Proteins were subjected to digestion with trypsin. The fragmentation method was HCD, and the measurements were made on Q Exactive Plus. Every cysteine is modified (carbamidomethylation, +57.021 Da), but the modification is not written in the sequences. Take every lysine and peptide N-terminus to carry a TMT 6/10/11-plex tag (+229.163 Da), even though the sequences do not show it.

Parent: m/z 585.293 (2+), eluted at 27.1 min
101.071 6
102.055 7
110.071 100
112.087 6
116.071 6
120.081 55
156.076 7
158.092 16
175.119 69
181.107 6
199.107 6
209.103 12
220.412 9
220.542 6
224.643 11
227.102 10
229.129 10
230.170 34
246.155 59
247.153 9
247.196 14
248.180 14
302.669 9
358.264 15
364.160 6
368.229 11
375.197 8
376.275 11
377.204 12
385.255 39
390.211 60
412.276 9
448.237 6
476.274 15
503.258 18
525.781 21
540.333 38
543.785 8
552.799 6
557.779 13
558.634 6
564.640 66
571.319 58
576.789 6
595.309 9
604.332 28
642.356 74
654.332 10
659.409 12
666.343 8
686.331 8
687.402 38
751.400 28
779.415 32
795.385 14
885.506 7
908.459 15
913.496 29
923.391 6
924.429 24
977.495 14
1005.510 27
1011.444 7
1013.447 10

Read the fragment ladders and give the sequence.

Taking the precursor at m/z 585.293 with its charge of 2+, we get a neutral mass of 1168.571 Da.

y-ion series, C-terminus onward, starting at 19.018 (water plus a proton):
y1 175.119: +156.101 = R
y2 246.155: +71.036 = A
y3 375.197: +129.042 = E
Last y ion to MH+: 794.38 = residues not identified by this step

From a start of one proton (1.007), the b ions read from the N-terminal end:
b ion 448.237: +447.230 = a gap consistent with A + M(+15.99), or M + S, after taking off the terminal +229.16
b ion 595.309: +147.072 = F
b ion 666.343: +71.034 = A
b ion 795.385: +129.042 = E
b ion 924.429: +129.044 = E
End of the b ladder to MH+ - H2O: 227.14 = a gap consistent with A + R, or L/I + N, or Q + V

Reading, N- to C-terminus: (447.230 Da)FAEEAR (unresolved stretches are given as masses).

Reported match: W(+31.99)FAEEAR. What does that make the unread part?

447.230 = (+229.16)-W(+31.99) (calculated 447.232)
Peptide mass: 1168.572 Da (calculated).

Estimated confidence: probable
Fragment annotation: 102.055 = immonium E | 112.087 = immonium R-NH3 | 120.081 = immonium F | 158.092 = y1-NH3 | 175.119 = y1 | 229.129 = y2-NH3 | 230.170 = whole tag | 246.155 = y2 | 375.197 = y3 | 448.237 = b1 | 595.309 = b2 | 666.343 = b3 | 795.385 = b4 | 924.429 = b5